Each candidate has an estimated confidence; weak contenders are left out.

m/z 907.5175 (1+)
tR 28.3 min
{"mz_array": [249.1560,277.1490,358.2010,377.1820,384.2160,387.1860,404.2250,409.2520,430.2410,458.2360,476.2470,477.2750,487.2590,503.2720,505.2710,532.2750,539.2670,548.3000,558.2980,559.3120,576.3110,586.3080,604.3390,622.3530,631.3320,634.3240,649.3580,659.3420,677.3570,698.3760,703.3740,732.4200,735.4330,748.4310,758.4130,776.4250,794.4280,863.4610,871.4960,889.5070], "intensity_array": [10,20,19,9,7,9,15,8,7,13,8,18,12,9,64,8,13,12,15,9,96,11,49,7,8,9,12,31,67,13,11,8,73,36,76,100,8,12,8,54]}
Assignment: TAKGFATVL
Match confidence: high, 99%
Modified residues: none
Precursor mass error: -8.0 ppm
Backbone bonds with an ion: 6 of 8
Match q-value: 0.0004
Organism: Homo sapiens
Measured neutral mass: 906.510 Da
Order not shown by the fragments: T1-A2, K3-G4
Fragment matches:
358.20: b(4)
377.18: GFAT internal
404.23: AKGF internal
477.28: a(5)
487.26: b(5)-H2O
505.27: b(5)
558.30: b(6)-H2O
576.31: b(6)
649.36: a(7)
659.34: b(7)-H2O
677.36: b(7)
735.43: y(7)
748.43: a(8)
758.41: b(8)-H2O
776.43: b(8)
889.51: precursor-H2O

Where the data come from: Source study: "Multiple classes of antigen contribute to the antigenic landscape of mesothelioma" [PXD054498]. Organism(s): Homo sapiens. Sample conditions: material: pleural effusion cells; clinical group: epithelioid malignant pleural mesothelioma; extract: HLA class I peptides (W6/32 immunoprecipitation). No protease was used to prepare these peptides. Tandem mass spectra were obtained on Bruker Daltonics timsTOF series.